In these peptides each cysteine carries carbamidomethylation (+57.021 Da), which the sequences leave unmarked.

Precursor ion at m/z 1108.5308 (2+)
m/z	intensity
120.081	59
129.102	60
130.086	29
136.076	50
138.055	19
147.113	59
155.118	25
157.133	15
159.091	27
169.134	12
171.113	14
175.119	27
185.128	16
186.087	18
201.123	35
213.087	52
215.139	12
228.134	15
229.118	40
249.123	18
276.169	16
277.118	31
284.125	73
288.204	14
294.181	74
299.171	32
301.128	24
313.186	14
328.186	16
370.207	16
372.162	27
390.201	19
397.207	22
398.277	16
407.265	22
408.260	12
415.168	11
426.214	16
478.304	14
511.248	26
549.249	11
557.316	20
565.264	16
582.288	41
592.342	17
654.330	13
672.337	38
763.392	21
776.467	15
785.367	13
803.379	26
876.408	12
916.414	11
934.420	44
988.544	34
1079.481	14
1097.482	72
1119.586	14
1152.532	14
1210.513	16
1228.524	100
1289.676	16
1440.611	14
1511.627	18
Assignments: 147.113 is y1 | 294.181 is y2 | 407.265 is y3 | 478.304 is y4 | 592.342 is y5 | 776.467 is y7 | 988.544 is y9 | 1119.586 is y10 | 155.118 is b1 | 313.186 is b3 | 557.316 is b5 | 672.337 is b6 | 803.379 is b7 | 934.420 is b8 | 1097.482 is b9 | 549.249 is b9++ | 1228.524 is b10 | 1440.611 is b12 | 1511.627 is b13 | 129.102 is y1-H2O | 130.086 is y1-NH3 | 276.169 is y2-H2O | 408.260 is b4-H2O | 654.330 is b6-H2O | 785.367 is b7-H2O | 916.414 is b8-H2O | 1079.481 is b9-H2O | 1210.513 is b10-H2O | 157.133 is int(AL-CO) | 185.128 is int(AL) | 186.087 is int(NA) | 213.087 is int(PD) | 215.139 is int(TL) | 228.134 is int(LN) | 284.125 is int(PDA) | 299.171 is int(ALN) | 370.207 is int(ALNA) | 397.207 is int(PDAL) | 415.168 is int(MPDA) | 511.248 is int(PDALN) | 582.288 is int(PDALNA) | 120.081 is immonium F | 136.076 is immonium Y
Peptide: (+26.02)-KGTLMDMMYMPDALNAIFK (outside chance)
Measured neutral mass: 2215.047 Da

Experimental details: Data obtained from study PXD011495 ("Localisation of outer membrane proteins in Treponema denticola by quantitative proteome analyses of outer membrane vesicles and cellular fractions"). Taxon: Treponema denticola ATCC 35405. The sample: strain: ATCC 35405. Enzyme: trypsin. Tandem mass spectra were obtained on Q Exactive.